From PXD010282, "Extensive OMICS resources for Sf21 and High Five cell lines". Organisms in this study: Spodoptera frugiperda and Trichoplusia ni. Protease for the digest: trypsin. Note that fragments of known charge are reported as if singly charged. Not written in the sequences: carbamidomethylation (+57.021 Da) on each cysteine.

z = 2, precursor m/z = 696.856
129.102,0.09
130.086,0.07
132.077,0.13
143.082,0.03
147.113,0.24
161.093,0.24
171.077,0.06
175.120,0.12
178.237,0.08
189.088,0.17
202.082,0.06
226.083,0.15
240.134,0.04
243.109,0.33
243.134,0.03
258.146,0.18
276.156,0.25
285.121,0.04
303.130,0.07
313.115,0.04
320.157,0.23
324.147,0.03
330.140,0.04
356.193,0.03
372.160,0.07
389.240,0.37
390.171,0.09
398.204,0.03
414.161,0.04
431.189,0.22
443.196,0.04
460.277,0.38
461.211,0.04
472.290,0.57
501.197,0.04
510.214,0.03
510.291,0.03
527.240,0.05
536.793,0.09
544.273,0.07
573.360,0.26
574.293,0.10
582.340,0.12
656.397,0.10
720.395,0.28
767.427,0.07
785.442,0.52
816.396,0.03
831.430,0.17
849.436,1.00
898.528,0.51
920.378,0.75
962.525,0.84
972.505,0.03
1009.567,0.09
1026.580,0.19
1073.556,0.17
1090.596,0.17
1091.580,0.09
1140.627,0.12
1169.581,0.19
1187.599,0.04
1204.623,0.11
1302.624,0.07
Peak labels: 147.113 (y1 +K), 276.156 (y2 +E), 389.240 (y3 +L), 460.277 (y4 +A), 573.360 (y5 +L), 720.395 (y6 +M(+15.99)), 849.436 (y7 +E), 962.525 (y8 +L), 1204.623 (y10 +NQ), 189.088 (b2 +TS), 303.130 (b3 +N), 431.189 (b4 +Q), 544.273 (b5 +L), 129.102 (y1-H2O), 130.086 (y1-NH3), 258.146 (y2-H2O), 656.397 (y6-CH4SO), 785.442 (y7-CH4SO), 831.430 (y7-H2O), 898.528 (y8-CH4SO), 1026.580 (y9-CH4SO), 1073.556 (y9-NH3), 536.793 (y9-H2O++), 1140.627 (y10-CH4SO), 1187.599 (y10-NH3), 171.077 (b2-H2O), 285.121 (b3-H2O), 414.161 (b4-NH3), 161.093 (a2), 202.082 (int SN), 243.109 (int NQ), 243.134 (int LE), 330.140 (int SNQ), 356.193 (int NQL), 372.160 (int LEM(+15.99)-H2O), 390.171 (int LEM(+15.99)), 461.211 (int EM(+15.99)LA)
Call: TSNQLEM(+15.99)LALEK
Reliability: firm
Calculated mass: 1391.6966 Da
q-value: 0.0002
Precursor neutral mass: 1391.697 Da
Residues whose order the peaks leave open: T1-S2